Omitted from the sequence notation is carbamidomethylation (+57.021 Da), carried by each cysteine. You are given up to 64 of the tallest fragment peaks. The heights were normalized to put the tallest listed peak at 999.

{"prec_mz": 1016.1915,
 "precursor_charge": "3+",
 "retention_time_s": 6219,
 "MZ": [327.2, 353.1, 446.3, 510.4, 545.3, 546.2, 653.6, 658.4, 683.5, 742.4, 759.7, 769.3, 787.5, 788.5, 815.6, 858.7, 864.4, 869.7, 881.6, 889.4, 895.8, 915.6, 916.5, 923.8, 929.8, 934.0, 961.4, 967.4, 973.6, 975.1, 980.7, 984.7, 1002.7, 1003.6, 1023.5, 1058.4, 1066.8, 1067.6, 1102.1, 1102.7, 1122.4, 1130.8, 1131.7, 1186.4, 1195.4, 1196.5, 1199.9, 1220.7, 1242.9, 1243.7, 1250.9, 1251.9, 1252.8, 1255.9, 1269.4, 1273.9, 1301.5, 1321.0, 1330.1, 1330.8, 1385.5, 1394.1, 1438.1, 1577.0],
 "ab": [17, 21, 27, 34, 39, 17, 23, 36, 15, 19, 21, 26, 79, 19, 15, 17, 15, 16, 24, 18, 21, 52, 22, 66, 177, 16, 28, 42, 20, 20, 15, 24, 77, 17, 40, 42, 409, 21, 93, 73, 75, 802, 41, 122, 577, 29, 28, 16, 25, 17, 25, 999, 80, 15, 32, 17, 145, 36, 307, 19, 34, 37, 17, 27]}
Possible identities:
- FIQGVIEGASPASNVTSHQLEELELNQK(+8) | secure, 99%
PTMs: a heavy SILAC label on K28
Molecular formula: C126[13C]6H212N34[15N]2O46
Theoretical neutral mass: 3045.5498 Da
Precursor error: +0.9 ppm
Matched intensity: 80%
Bond coverage: 14 of 27
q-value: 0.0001
Matched peaks: b4 at 446.3, y4 at 510.4, b5 at 545.3, b5 isotope at 546.2, b6 at 658.4, b7 at 787.5, b7 isotope at 788.5, y7 at 881.6, y15++ at 895.8, b9 at 915.6, b9 isotope at 916.5, y26+++ at 929.8, y27+++ at 967.4, b10-H2O at 984.7, b10 at 1002.7, b10 isotope at 1003.6, y19++ at 1066.8, y20++ at 1102.1, y21++ at 1130.8, y22-H2O++ at 1186.4, y22++ at 1195.4, y23++ or y10 at 1251.9, b24++ at 1269.4, y24++ at 1301.5, y25++ at 1330.1, y26++ at 1394.1, y13 at 1577.0

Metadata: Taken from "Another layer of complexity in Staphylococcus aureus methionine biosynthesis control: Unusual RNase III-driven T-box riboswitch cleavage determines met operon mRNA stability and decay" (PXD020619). The sample under study is from Staphylococcus aureus subsp. aureus str. Newman. Proteolysis: trypsin. Fragmentation used: CID. MS2 resolution: low (0.5 m/z tolerance).